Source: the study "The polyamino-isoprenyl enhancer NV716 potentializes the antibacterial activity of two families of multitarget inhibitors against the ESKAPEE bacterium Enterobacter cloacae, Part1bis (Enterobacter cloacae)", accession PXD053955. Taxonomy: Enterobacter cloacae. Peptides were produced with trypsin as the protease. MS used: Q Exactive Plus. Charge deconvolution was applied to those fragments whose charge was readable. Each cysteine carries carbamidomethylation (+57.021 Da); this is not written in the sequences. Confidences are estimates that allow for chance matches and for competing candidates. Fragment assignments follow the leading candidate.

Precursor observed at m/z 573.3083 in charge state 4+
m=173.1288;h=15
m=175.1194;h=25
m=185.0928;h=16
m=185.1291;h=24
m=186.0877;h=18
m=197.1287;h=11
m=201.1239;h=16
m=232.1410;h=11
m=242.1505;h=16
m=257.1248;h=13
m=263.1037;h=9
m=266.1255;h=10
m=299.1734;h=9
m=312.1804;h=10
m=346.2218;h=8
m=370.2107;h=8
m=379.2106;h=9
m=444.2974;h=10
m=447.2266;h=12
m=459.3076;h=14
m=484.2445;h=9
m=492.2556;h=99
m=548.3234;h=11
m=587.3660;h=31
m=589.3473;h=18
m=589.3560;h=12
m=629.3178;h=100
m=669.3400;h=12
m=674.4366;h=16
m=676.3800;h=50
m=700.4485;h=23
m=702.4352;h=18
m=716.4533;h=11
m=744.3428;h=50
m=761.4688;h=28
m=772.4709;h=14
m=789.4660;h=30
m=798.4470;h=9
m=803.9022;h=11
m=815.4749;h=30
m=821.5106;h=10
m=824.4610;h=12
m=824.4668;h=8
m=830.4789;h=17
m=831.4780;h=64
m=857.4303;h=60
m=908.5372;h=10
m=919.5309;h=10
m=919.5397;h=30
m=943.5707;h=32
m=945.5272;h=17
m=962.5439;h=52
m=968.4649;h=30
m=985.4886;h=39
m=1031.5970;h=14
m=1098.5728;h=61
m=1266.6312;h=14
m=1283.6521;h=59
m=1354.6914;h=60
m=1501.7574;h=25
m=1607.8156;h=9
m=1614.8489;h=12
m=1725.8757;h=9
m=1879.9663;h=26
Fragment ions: y5 = 629.3178, y4 = 492.2556, y9 = 1098.5728, y7 = 857.4303, y12 = 1354.6914, y11 = 1283.6521, y6 = 744.3428, b6 = 676.3800, y8 = 985.4886, y8-17 = 968.4649, b7 = 789.4660, a7 = 761.4688, y16 = 1879.9663, y13 = 1501.7574, y1 = 175.1194, GQ internal = 186.0877, PLIHQL internal = 702.4352, PLIHQ internal = 589.3473, QL internal = 242.1505, b2 = 185.0928, y11-17 = 1266.6312, AGQ internal = 257.1248, y14 = 1614.8489, y12-17^2 = 669.3400, b5 = 548.3234, y2 = 232.1410, HQ internal = 266.1255, y8-18^2 = 484.2445, IHQ internal = 379.2106, y15-17 = 1725.8757, GQL internal = 299.1734, QLQ internal = 370.2107
Peptide: SPLIHQLFAGQLQIDHPYGR (99%)
Modifications: none | Monoisotopic mass: 2289.2018 Da | Explained intensity: 63% | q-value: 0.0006 | Source protein: Shikimate dehydrogenase (NADP(+)) (aroE, A0A7H8UKL5) | Protein's organism: Enterobacter cloacae